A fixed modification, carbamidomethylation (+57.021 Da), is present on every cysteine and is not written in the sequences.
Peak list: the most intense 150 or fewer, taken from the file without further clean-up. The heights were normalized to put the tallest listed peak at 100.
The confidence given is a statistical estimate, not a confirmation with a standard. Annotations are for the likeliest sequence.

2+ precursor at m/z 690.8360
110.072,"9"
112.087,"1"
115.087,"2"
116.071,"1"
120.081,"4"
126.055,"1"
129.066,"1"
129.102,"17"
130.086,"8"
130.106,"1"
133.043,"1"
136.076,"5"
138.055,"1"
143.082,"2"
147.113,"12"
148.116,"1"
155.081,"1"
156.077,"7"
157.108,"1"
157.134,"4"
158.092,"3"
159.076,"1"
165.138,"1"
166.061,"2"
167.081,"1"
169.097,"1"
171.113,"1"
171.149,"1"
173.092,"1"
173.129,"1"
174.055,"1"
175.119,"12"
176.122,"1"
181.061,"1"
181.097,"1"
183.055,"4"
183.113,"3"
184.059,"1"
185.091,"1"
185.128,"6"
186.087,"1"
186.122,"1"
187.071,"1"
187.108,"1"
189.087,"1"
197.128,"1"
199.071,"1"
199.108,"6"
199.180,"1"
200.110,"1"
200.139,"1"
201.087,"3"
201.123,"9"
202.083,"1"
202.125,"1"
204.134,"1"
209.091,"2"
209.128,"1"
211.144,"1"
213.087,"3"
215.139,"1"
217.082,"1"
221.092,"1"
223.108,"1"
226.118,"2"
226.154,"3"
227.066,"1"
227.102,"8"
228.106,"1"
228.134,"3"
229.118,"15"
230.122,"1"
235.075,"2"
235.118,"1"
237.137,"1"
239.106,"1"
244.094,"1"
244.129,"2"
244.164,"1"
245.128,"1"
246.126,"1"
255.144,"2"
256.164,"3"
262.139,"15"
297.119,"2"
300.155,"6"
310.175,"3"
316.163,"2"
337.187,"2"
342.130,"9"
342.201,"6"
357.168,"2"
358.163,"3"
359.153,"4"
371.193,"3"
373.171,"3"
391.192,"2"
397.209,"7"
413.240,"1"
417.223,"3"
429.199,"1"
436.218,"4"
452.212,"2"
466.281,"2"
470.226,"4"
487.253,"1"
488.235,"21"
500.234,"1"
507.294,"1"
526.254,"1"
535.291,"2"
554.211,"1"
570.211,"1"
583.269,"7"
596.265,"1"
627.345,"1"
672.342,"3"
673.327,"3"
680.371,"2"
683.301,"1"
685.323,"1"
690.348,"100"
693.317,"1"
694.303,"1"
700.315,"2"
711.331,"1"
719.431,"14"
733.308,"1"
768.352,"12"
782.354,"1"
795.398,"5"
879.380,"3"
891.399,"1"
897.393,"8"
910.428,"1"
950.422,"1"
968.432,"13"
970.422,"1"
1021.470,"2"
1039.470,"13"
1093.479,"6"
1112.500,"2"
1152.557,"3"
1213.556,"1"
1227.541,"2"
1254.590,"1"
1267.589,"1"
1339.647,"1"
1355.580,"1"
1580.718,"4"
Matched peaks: 147.113 [y1] | 310.175 [y2] | 397.209 [y3] | 526.254 [y4] | 583.269 [y5] | 711.331 [y6] | 768.352 [y7] | 897.393 [y8] | 968.432 [y9] | 1039.470 [y10] | 1152.557 [y11] | 1267.589 [y12] | 229.118 [b2] | 342.201 [b3] | 413.240 [b4] | 129.102 [y1-H2O] | 130.086 [y1-NH3] | 693.317 [y6-H2O] | 694.303 [y6-NH3] | 879.380 [y8-H2O] | 950.422 [y9-H2O] | 201.123 [a2] | 256.164 [internal-IAA] | 300.155 [internal-DIA] | 371.193 [internal-DIAA] | 136.076 [imm(Y)] | 130.106 [y1-H2O isotope] | 148.116 [y1 isotope] | 202.125 [a2 isotope] | 230.122 [b2 isotope]
First choice: LDIAAEGQGESYK [very strong]
Modified residues: none
Monoisotopic mass: 1379.6569 Da
Error: +0.4 ppm
Explained intensity: 30%
Measured neutral mass: 1379.657 Da
Order taken from the database: none

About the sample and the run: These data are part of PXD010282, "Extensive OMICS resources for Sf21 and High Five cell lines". Species in the dataset: Spodoptera frugiperda and Trichoplusia ni. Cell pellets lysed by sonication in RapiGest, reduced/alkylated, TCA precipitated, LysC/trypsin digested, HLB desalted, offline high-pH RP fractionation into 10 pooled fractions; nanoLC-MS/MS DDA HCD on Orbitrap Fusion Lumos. Sample details: strain: Sf21; material: cells; extract: tryptic peptides, high pH reversed-phase prefractionated; method: MaxQuant Andromeda peak list, HCD FTMS. Enzyme used for proteolysis: trypsin. Fragment m/z values are singly charged equivalents where a charge could be assigned, and as recorded otherwise.